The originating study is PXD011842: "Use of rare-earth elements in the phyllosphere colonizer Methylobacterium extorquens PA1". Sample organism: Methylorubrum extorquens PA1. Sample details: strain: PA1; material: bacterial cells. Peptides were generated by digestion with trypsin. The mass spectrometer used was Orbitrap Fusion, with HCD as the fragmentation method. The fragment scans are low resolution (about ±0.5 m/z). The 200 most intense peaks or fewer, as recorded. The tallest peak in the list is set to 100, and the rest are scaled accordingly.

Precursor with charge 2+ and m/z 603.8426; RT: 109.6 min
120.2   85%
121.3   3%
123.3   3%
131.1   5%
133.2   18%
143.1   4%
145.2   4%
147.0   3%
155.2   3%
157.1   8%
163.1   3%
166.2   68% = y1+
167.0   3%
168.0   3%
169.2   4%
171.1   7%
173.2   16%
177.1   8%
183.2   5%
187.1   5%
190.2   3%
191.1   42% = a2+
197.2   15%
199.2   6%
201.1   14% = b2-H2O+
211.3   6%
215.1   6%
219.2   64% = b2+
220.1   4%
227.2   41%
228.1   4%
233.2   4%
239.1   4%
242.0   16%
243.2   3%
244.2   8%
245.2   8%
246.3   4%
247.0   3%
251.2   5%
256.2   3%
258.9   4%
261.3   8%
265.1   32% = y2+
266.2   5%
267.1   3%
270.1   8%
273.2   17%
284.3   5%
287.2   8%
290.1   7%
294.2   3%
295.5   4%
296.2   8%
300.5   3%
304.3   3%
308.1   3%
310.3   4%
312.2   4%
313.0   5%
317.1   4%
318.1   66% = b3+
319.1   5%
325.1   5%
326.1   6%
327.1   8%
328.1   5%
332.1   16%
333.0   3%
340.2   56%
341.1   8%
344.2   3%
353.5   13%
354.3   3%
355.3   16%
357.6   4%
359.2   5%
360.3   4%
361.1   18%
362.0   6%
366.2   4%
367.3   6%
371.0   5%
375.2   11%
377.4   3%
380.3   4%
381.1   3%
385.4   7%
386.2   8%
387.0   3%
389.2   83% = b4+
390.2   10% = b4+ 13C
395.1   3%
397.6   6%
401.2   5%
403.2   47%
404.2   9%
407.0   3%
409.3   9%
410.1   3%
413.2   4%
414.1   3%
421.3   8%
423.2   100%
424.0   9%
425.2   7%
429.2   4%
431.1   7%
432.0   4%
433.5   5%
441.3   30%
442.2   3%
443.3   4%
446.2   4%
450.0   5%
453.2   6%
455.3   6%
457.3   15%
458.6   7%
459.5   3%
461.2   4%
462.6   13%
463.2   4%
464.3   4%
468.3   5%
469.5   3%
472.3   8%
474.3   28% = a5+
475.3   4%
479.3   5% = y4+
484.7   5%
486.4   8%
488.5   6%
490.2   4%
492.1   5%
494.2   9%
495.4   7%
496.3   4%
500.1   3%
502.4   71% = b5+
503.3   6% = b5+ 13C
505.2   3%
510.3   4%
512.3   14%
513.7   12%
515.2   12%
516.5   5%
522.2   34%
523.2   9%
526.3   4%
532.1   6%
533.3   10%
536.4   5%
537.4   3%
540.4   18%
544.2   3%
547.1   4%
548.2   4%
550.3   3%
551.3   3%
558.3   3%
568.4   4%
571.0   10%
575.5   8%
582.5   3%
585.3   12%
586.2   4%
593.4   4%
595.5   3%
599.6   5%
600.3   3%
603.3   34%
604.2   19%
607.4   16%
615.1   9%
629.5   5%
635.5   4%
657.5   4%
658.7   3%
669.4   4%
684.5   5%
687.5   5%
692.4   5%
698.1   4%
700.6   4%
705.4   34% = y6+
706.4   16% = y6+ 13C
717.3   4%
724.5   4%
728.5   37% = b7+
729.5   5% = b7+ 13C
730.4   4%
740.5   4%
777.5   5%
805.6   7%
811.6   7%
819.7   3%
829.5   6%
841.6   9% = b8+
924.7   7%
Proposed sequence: FAVAIPELTVF (prob. 99%)
PTMs: none | Elemental formula: C60H91N11O15 | Calculated monoisotopic mass: 1205.6696 Da | Intensity explained: 28% | Bonds covered: 8 of 10 | Measured neutral mass: 1205.671 Da | Residues whose order the peaks leave open: F1-A2, P6-E7